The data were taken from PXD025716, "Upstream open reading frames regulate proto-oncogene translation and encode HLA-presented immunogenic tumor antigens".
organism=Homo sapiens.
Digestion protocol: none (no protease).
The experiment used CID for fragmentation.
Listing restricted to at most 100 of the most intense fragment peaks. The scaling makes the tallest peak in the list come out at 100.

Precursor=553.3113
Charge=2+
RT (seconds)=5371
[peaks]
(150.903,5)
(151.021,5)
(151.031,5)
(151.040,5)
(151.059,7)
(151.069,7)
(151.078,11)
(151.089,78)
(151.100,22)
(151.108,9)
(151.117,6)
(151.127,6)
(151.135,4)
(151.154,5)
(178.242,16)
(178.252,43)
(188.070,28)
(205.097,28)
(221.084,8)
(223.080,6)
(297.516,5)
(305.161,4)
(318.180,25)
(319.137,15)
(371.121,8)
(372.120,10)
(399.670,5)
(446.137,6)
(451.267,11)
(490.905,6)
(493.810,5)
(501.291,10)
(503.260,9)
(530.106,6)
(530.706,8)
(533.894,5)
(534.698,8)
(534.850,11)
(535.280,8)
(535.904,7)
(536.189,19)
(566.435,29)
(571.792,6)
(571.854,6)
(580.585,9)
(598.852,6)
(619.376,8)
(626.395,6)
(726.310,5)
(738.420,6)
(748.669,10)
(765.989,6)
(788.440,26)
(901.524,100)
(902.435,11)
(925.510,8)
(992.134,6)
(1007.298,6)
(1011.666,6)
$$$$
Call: LGFSRQVLW
Est. probability: 0.90
Theoretical neutral mass: 1104.6080 Da; Precursor error: +0.0 ppm; Matched intensity: 25%; Bonds covered: 3 of 8; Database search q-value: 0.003; Residues the ladder does not order: L1-F3, S4-V7
Assigned peaks: 205.097 is y_1, 318.180 is b_3, 788.440 is b_7, 901.524 is b_8, 451.267 is b_8²⁺